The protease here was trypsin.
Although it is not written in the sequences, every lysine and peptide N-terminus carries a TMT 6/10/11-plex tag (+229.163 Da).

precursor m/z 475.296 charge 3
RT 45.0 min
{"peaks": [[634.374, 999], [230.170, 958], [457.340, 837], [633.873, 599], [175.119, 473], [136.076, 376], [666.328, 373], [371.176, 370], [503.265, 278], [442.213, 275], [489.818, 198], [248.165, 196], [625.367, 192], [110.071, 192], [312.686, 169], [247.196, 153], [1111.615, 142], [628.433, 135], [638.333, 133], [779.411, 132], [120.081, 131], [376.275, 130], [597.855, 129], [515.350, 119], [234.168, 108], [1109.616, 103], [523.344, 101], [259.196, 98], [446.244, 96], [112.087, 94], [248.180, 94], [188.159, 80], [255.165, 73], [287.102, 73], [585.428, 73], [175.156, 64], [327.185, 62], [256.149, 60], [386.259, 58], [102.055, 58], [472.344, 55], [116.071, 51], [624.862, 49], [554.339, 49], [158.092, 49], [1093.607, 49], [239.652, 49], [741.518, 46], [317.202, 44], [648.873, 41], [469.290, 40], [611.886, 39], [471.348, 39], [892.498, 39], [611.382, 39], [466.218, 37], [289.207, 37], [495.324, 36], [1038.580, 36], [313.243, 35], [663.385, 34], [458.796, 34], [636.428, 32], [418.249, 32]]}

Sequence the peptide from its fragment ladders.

From precursor m/z 475.296 and charge 3+, the neutral mass comes to 1422.866 Da.

In the b series, reading runs from the N-terminus and begins at a proton (1.007):
b1 317.202: +316.195 = S with the terminal +229.16
b2 446.244: +129.042 = E
b3 503.265: +57.021 = G
b4 666.328: +163.063 = Y
b5 779.411: +113.083 = L/I
b6 892.498: +113.087 = L/I
From the last b ion to the whole peptide (MH+, less water): 513.36 = a gap consistent with K(+229.16) + R

So far the sequence reads SEGYLL(513.36 Da), with masses in place of the unread parts. I and L are not distinguished.

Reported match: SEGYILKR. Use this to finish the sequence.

513.36 Da is K[+229.1629]R, whose residues add up to 513.359.
The whole peptide comes to 1422.860 Da, against 1422.866 measured.

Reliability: near certain, 99%
Identified fragments:
102.055  imm E
112.087  imm R-17
136.076  imm Y
158.092  y1-17
175.119  y1
230.170  tag ion
289.207  a1
317.202  b1
418.249  a2
446.244  b2
469.290  p-18(3+)
489.818  y6(2+)
503.265  b3
515.350  y2-17
554.339  y7(2+)
628.433  y3-17
638.333  a4
666.328  b4
741.518  y4-17
779.411  b5
892.498  b6